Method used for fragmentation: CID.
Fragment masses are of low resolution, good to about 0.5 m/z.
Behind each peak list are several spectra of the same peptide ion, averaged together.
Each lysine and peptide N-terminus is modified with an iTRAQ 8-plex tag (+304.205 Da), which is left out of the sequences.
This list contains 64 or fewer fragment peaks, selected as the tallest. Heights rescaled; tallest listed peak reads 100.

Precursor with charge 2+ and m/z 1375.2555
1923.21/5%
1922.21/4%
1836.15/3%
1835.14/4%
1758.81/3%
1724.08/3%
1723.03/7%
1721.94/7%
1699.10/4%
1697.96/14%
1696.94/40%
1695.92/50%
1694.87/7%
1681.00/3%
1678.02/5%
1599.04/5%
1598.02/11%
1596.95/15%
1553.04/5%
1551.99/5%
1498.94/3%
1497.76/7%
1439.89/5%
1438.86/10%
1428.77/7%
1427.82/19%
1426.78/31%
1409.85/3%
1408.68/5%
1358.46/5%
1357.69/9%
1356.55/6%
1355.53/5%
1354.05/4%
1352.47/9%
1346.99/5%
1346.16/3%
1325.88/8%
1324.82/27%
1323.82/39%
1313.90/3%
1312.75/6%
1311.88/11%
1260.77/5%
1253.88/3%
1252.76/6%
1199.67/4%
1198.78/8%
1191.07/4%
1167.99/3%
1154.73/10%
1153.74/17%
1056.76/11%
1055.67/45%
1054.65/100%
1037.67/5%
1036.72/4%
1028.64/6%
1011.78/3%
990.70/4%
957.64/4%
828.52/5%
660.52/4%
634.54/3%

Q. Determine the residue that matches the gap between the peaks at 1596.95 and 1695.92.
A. The gap is 98.97, which matches valine (V), residue mass 99.07.

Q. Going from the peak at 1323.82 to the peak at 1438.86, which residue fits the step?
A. Gap 115.04: aspartate (D), residue mass 115.03.

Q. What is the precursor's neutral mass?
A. Applying (m/z − 1.00728) × 2 yields 2748.496 Da.

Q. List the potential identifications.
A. AEEGHSLGLIDAVVPPAELVTTAR (confidence 99%)

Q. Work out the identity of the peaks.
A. b3 (634.54) | y6 (660.52) | b5 (828.52) | y9 (957.64) | b7 (1028.64) | y10-NH3 (1037.67) | y10 (1054.65) | y10 M+1 (1055.67) | y11 (1153.74) | y11 M+1 (1154.73) | b9 (1198.78) | b9 M+1 (1199.67) | y12 (1252.76) | y12 M+1 (1253.88) | b10 (1311.88) | b10 M+1 (1312.75) | y13 (1323.82) | y13 M+1 (1324.82) | b11 (1426.78) | b11 M+1 (1427.82) | y14 (1438.86) | y14 M+1 (1439.89) | b12 (1497.76) | b12 M+1 (1498.94) | y15 (1551.99) | y15 M+1 (1553.04) | b13 (1596.95) | b13 M+1 (1598.02) | b14-H2O (1678.02) | b14 (1695.92) | b14 M+1 (1696.94) | y18 (1835.14) | y18 M+1 (1836.15) | y19 (1922.21) | y19 M+1 (1923.21)

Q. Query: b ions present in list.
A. b3, b5, b7, b9, b10, b11, b12, b13 and b14.